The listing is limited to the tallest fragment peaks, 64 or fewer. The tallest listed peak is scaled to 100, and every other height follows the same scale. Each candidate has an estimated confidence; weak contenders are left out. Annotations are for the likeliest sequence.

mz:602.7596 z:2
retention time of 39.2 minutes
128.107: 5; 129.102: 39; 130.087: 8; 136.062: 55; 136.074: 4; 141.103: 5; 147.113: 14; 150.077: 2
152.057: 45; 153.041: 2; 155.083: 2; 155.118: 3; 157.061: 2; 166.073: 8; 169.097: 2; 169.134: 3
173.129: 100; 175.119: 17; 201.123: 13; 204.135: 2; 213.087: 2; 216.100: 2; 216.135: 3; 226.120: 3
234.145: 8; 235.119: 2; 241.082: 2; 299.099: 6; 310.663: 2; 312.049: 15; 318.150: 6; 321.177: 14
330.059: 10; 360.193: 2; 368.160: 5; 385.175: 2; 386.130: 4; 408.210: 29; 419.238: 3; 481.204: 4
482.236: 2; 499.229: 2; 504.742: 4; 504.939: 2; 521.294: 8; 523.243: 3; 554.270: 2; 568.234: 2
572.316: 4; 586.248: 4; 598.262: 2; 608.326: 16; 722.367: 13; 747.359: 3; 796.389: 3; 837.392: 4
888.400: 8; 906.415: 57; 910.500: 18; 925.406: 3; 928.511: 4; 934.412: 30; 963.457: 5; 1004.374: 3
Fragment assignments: y1 +K 147.11, y2 +S 234.15, y3 +S 321.18, y4 +S 408.21, y5 +L 521.29, y6 +S 608.33, y7 +N 722.37, y8 +D 837.39, b2 +TV 201.12, y1-H2O 129.10, y1-NH3 130.09, y2-H2O 216.14, y9-H3PO4 906.42, b4-H3PO4 385.18, b6-H3PO4 586.25, a2 173.13
Assignment: TVS[Phospho]DNSLSSSK
Match confidence: secure
Mods: phosphorylation on S3; Calculated monoisotopic mass: 1203.5020 Da; Share of listed intensity explained: 50%; Bonds covered: 9 of 10; Protein match: Formin-binding protein 1 (Fnbp1, Q80TY0); Position in protein: 294-304; Organism: Mus musculus; Precursor neutral mass: 1203.505 Da

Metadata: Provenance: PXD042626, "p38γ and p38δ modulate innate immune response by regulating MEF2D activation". The biological material was derived from Mus musculus. The study asks which substrates the alternative p38 kinases p38γ and p38δ phosphorylate in LPS-stimulated macrophages, using mice expressing kinase-inactive p38γ and lacking p38δ (KIKO), double knockout mice and wild type. Peritoneal macrophages, unstimulated or LPS-stimulated, were compared by phosphoproteomics in triplicate. The enzyme used for digestion was trypsin. Mass spectrometer used: Q Exactive HF.